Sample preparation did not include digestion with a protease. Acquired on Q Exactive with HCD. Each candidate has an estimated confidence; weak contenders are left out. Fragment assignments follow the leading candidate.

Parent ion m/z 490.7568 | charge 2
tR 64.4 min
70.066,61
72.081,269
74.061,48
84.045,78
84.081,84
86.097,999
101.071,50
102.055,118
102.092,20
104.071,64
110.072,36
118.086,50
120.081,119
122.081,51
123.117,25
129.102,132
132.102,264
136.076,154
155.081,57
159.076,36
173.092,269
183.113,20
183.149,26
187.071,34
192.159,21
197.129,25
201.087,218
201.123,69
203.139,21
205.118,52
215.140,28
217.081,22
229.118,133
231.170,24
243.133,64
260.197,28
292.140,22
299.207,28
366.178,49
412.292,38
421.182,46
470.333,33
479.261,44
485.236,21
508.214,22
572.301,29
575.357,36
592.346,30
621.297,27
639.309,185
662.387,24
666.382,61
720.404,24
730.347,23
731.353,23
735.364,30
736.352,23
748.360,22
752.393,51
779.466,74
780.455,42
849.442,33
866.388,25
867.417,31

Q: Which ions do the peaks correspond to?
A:
mz,ion
132.102,y1 +L
485.236,y4 +HES
639.309,y6 +PG
752.393,y7 +L
867.417,y8 +D
229.118,b2 +ID
621.297,y6-18
201.123,a2
292.140,PGH internal
421.182,PGHE internal
508.214,PGHES internal
70.066,immonium P
84.045,immonium E-18
86.097,immonium L/I
102.055,immonium E
110.072,immonium H

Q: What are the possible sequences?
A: IDLPGHESL (confident)

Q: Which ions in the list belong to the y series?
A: y1, y4, y6, y7 and y8.

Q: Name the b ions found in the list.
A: b2.

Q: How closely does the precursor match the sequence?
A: Error in ppm: +1.6 (calculated m/z 490.7560).

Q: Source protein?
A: Signal recognition particle receptor subunit beta (SRPRB, Q9Y5M8), residues 116 to 124.